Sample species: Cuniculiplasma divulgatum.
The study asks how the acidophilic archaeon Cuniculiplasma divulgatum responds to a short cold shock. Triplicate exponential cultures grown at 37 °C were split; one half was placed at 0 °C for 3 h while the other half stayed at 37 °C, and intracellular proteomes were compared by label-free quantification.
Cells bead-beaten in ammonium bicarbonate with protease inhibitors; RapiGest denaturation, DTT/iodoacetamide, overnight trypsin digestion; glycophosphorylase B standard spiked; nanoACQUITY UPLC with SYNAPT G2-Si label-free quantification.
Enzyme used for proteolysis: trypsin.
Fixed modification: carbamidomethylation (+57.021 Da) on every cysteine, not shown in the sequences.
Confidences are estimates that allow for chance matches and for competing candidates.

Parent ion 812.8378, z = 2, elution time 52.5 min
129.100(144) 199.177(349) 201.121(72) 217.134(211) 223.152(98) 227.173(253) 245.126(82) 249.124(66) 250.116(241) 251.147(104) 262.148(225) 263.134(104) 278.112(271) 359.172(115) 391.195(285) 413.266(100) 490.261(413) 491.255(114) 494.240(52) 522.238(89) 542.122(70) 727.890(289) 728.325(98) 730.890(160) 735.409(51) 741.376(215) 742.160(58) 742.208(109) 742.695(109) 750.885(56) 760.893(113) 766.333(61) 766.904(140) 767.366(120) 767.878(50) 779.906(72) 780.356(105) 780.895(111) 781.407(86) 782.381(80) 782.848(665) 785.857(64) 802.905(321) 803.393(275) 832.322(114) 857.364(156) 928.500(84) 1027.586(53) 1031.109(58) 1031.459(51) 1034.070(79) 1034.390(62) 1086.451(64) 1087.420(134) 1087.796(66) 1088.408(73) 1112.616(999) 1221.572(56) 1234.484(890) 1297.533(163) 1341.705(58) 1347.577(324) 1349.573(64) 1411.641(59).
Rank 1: NYIFDDESDYSEK
Certainty: 0.90
Modified residues: none
Chemical formula: C71H97N15O29
Calculated mass: 1623.6577 Da
Mass error: +2.1 ppm
Backbone bonds with an ion: 5 of 12
Protein match: Type III restriction-modification system subunit M (CSP5_1792, A0A1N5WEL5)
Location: 236-248
Species: Cuniculiplasma divulgatum
Observed mass: 1623.661 Da
Peaks accounted for:
129.100(144)[none] 199.177(349)[none] 201.121(72)[none] 217.134(211)[none] 223.152(98)[none] 227.173(253)[none] 245.126(82)[none] 249.124(66)[none] 250.116(241)[a2] 251.147(104)[none] 262.148(225)[none] 263.134(104)[none] 278.112(271)[b2] 359.172(115)[none] 391.195(285)[b3] 413.266(100)[none] 490.261(413)[none] 491.255(114)[none] 494.240(52)[none] 522.238(89)[none] 542.122(70)[none] 727.890(289)[none] 728.325(98)[y6] 730.890(160)[none] 735.409(51)[none] 741.376(215)[none] 742.160(58)[none] 742.208(109)[none] 742.695(109)[none] 750.885(56)[none] 760.893(113)[none] 766.333(61)[none] 766.904(140)[none] 767.366(120)[none] 767.878(50)[none] 779.906(72)[none] 780.356(105)[none] 780.895(111)[none] 781.407(86)[none] 782.381(80)[none] 782.848(665)[none] 785.857(64)[none] 802.905(321)[none] 803.393(275)[none] 832.322(114)[none] 857.364(156)[y7] 928.500(84)[none] 1027.586(53)[none] 1031.109(58)[none] 1031.459(51)[none] 1034.070(79)[none] 1034.390(62)[none] 1086.451(64)[none] 1087.420(134)[y9] 1087.796(66)[none] 1088.408(73)[none] 1112.616(999)[none] 1221.572(56)[none] 1234.484(890)[y10] 1297.533(163)[none] 1341.705(58)[none] 1347.577(324)[y11] 1349.573(64)[none] 1411.641(59)[none].